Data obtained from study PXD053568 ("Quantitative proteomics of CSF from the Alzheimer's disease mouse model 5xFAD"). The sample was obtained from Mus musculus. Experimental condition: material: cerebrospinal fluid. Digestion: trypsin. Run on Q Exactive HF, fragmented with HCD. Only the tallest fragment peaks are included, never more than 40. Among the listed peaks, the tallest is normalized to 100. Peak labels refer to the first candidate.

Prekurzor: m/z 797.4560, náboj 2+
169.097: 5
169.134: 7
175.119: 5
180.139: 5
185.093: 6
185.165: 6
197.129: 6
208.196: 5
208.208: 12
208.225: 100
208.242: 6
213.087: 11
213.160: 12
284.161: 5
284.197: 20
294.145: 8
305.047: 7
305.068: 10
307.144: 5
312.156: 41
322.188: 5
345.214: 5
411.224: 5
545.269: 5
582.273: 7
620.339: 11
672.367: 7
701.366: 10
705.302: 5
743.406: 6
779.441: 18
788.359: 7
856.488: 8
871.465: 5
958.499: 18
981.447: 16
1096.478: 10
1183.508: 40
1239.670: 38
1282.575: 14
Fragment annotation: 1239.670 (y12), 284.197 (b3), 958.499 (y9), 213.160 (b2), 620.339 (y12(2+)), 672.367 (y6), 185.165 (a2), 743.406 (y7), 411.224 (internal PEAL), 175.119 (y1), 871.465 (y8)
Proposed sequence: VLAAPAISQAPEALSR
Match probability: 99%
Modified residues: none
Formula: C70H120N20O22
Monoisotopic mass: 1592.8886 Da
Error: +5.5 ppm
Backbone bonds with an ion: 8 of 15
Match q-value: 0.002
Organism: Mus musculus
Precursor neutral mass: 1592.897 Da
Order not fixed by the main ion series: V1-L2, P5-I7, P11-S15